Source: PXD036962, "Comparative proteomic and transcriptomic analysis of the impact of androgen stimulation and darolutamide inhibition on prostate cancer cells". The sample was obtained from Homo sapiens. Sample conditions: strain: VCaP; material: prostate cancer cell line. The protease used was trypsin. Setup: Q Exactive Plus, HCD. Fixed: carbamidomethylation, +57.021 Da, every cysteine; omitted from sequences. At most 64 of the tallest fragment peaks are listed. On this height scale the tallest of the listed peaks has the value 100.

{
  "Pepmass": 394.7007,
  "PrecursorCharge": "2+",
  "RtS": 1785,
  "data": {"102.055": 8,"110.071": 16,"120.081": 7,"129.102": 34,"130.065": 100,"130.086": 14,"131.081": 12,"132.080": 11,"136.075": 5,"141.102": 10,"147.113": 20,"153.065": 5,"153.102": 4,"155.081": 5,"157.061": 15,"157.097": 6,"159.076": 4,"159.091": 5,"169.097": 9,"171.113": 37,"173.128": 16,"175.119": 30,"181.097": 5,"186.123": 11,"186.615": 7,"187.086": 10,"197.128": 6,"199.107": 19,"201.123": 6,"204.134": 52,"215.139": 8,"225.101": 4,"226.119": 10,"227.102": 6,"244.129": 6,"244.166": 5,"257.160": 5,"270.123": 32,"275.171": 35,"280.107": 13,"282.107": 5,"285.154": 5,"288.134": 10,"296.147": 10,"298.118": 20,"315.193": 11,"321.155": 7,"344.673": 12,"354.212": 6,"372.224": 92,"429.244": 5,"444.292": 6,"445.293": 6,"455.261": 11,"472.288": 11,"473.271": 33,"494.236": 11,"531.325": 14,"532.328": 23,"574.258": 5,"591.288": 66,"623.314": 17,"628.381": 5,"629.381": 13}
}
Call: EWTPAGK (confident, 99%)
Modified residues: none
Monoisotopic mass: 787.3865 Da
Mass error: +0.5 ppm
Bonds covered: 5 of 6
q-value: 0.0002
Precursor neutral mass: 787.387 Da
Order taken from the database: E1-W2
Ion assignments:
| m/z | ion |
|---|---|
| 102.055 | a1 |
| 129.102 | y1-H2O |
| 130.086 | y1-NH3 |
| 147.113 | y1 |
| 159.091 | W immonium |
| 186.123 | y2-H2O |
| 186.615 | y4++ |
| 204.134 | y2 |
| 226.119 | internal PAG |
| 257.160 | y3-H2O |
| 275.171 | y3 |
| 288.134 | a2 |
| 298.118 | b2-H2O |
| 354.212 | y4-H2O |
| 372.224 | y4 |
| 455.261 | y5-H2O |
| 473.271 | y5 |